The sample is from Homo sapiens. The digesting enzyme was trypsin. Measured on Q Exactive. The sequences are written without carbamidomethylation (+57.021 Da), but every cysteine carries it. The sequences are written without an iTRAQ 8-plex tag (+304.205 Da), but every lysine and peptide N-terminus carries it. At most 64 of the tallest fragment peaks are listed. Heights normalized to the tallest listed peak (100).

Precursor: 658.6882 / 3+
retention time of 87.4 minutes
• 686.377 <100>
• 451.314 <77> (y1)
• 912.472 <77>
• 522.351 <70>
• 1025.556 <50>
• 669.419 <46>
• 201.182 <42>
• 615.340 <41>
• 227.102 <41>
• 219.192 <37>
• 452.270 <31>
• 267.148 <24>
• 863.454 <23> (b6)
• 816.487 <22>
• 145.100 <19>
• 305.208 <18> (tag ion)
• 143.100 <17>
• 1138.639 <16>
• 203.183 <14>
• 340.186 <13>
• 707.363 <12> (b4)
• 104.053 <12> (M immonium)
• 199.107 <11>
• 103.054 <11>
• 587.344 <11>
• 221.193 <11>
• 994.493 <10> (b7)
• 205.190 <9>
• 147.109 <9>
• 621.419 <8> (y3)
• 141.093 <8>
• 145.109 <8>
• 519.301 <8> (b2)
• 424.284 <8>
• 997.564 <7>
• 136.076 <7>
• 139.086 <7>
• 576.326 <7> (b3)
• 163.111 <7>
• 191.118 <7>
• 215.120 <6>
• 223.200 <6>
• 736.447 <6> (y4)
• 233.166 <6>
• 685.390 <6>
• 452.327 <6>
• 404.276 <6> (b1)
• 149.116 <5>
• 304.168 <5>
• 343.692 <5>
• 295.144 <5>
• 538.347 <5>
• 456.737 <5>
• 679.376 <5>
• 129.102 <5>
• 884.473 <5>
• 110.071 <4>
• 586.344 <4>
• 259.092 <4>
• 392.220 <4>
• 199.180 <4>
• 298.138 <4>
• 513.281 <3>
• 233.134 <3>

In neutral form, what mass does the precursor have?
1973.043 Da. Working: subtract the proton mass 1.00728 from the m/z, then multiply by 3.

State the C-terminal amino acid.
K = lysine.

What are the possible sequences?
VDGMVGMLMDGLK (0.99)

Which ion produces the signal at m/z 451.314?
The peak at m/z 451.314 is y1: the last residue (K), charge 1+.

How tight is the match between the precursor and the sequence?
The m/z should be 658.6943 in theory, so the error is -9.2 ppm.